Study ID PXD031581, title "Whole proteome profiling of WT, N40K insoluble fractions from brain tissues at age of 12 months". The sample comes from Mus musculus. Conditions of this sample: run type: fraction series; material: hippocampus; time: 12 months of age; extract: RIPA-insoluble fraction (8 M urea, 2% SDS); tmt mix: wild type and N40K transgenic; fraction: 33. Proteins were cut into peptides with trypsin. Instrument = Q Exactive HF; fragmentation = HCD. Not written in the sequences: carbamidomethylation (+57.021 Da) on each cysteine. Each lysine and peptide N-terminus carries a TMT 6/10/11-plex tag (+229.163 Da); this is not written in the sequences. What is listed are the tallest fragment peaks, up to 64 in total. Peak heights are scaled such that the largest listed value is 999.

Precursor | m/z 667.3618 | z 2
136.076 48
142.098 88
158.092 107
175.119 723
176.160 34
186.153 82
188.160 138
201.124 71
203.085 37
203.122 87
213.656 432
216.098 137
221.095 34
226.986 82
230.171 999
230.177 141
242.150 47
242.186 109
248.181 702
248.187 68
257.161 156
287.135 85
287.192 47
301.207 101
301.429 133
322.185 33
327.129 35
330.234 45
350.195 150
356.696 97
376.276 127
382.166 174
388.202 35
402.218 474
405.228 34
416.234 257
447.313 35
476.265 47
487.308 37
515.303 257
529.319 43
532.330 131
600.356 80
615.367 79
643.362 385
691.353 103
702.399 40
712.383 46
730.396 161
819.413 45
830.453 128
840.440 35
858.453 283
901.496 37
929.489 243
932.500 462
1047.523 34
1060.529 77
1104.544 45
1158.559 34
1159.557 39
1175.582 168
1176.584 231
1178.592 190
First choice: GDLQSQAMVR
Estimated confidence: near certain
Elemental formula: C52[13C]4H97N16[15N]O18S; Error: +5.1 ppm; Backbone bonds with an ion: 9 of 9; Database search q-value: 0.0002; Species: Mus musculus; Neutral mass: 1332.709 Da
Matched peaks:
230.171,cleaved tag
175.119,y1
402.218,b2
932.500,y8
643.362,b4
858.453,b6
515.303,b3
929.489,b7
730.396,b5
257.161,y2-NH3
830.453,a6
158.092,y1-NH3
691.353,y6
287.135,SQA internal
615.367,a4
1060.529,b8
287.192,b1
476.265,y4
712.383,b5-H2O
819.413,y7
702.399,a5
901.496,a7
487.308,a3
388.202,y3-NH3
840.440,b6-H2O
405.228,y3
1047.523,y9